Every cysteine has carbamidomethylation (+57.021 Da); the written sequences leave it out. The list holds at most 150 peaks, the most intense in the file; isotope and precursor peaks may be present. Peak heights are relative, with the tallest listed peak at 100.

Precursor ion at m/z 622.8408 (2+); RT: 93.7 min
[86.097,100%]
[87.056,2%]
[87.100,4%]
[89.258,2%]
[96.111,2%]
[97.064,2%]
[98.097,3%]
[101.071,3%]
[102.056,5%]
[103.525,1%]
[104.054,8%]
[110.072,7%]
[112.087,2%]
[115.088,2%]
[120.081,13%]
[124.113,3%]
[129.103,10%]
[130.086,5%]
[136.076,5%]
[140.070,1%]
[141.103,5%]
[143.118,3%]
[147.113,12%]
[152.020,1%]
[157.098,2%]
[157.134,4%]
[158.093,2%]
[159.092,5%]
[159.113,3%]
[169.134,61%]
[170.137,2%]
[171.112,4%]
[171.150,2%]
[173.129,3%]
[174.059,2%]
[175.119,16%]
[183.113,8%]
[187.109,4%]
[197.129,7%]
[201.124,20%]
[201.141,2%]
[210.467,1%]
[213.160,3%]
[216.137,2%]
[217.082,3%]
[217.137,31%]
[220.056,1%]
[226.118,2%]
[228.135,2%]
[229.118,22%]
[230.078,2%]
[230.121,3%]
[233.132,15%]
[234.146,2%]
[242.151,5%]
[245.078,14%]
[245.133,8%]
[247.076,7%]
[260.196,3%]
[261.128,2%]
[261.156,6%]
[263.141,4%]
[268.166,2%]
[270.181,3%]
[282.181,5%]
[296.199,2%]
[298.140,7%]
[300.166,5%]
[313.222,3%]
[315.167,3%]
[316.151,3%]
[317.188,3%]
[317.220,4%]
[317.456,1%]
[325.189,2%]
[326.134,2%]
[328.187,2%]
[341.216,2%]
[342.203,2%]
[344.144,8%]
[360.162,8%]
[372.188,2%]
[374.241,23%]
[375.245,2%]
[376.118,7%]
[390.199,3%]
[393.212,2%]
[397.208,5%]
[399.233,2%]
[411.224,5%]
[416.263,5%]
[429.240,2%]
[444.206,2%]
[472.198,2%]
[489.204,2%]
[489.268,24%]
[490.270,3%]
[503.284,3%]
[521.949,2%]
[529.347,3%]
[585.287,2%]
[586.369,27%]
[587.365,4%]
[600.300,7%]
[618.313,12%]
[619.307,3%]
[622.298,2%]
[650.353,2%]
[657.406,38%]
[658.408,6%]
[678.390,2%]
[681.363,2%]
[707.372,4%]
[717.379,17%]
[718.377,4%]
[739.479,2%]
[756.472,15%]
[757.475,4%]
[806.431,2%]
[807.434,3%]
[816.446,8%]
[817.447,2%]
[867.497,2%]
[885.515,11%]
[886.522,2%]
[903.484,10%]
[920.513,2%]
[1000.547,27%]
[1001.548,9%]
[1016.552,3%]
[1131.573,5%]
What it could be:
1) LMDEVAGIVAAR | 99%
Chemical formula: C53H93N15O17S
Calculated monoisotopic mass: 1243.6595 Da
Mass error: +6.1 ppm
Source protein: Cytosolic acyl coenzyme A thioester hydrolase (ACOT7, O00154)
Protein positions: 253-264
Protein's organism: Homo sapiens
Neutral mass: 1243.667 Da
Residues whose order the peaks leave open: none
Fragment matches: 86.097: imm(L/I); 87.100: imm(L/I) 13C; 102.056: imm(E); 104.054: imm(M); 112.087: imm(R-NH3); 158.093: y1-NH3; 175.119: y1; 217.137: a2; 228.135: int. VAG; 242.151: int. AGI; 245.133: b2; 270.181: int. GIV; 300.166: y3-NH3; 317.188: y3; 326.134: int. DEV-H2O; 341.216: int. VAGI; 344.144: int. DEV; 360.162: b3; 376.118: int. MDE; 399.233: y4-NH3; 416.263: y4; 489.204: b4; 529.347: y5; 586.369: y6; 657.406: y7; 658.408: y7 13C; 756.472: y8; 757.475: y8 13C; 867.497: y9-H2O; 885.515: y9; 886.522: y9 13C; 1000.547: y10; 1001.548: y10 13C; 1131.573: y11

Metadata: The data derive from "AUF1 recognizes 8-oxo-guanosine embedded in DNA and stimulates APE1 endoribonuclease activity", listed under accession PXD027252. The material is from Homo sapiens. Digest: trypsin. Instrument used: Q Exactive. Fragmentation used: HCD.